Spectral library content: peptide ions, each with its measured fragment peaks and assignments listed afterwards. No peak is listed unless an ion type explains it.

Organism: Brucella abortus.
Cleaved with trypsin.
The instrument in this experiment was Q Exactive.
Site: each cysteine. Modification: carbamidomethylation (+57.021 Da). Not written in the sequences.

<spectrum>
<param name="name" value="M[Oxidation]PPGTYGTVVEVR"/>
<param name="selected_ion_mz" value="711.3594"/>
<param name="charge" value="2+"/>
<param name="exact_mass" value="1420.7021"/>
<peak_mz>1177.62 759.43 637.84 679.36 217.10 1080.57 922.50 274.19 229.12 589.31 181.10 1023.55 175.12 1274.67 920.43 580.31 136.08 1159.60 256.13 702.37 502.29</peak_mz>
<abundance>100 42 32 32 31 28 26 24 23 21 16 13 13 11 11 10 8 8 5 4 4</abundance>
<ion>"y11" "y7" "y12^2" "precursor-64^2" "a2" "y10" "y8" "y2" "VE internal" "y11^2" "b2-64" "y9" "y1" "y12" "b9" "y11-18^2" "imm(Y)" "y11-18" "PGT internal" "precursor-18^2" "y4"</ion>
</spectrum>
Conf.: 0.99

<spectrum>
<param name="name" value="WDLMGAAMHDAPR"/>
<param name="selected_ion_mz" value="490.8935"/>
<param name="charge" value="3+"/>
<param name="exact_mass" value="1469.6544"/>
<peak_mz>159.09 925.43 343.21 458.24 595.30 797.38 463.22 726.33 175.12 298.15 302.11 528.74 260.11 158.09 1056.47</peak_mz>
<abundance>100 92 78 53 50 49 43 43 42 34 17 17 12 12 12</abundance>
<ion>"imm(W)" "y9" "y3" "y4" "y5" "y7" "y9^2" "y6" "y1" "y5^2" "b2" "y10^2" "MGA internal" "y1-17" "y10"</ion>
</spectrum>
Conf.: 0.99

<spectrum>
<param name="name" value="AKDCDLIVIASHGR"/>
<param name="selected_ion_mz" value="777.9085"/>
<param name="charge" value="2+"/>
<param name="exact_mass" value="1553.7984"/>
<peak_mz>739.42 852.50 640.36 1355.68 965.58 527.27 1080.62 1240.65 590.23 456.23 200.14 175.12 391.09 742.39 816.39 504.18 703.31 315.17 915.47 678.34 389.15 768.89 369.20 1338.65</peak_mz>
<abundance>100 71 60 57 46 45 38 24 23 22 21 18 13 9 9 9 8 8 8 7 6 6 5 5</abundance>
<ion>"y7" "y8" "y6" "y12" "y9" "y5" "y10" "y11" "b5" "y4" "b2" "y1" "DCD internal" "y13^2" "b7" "DCDL internal" "b6" "b3" "b8" "y12^2" "CDL internal" "precursor-18^2" "y3" "y12-17"</ion>
</spectrum>
Conf.: 0.99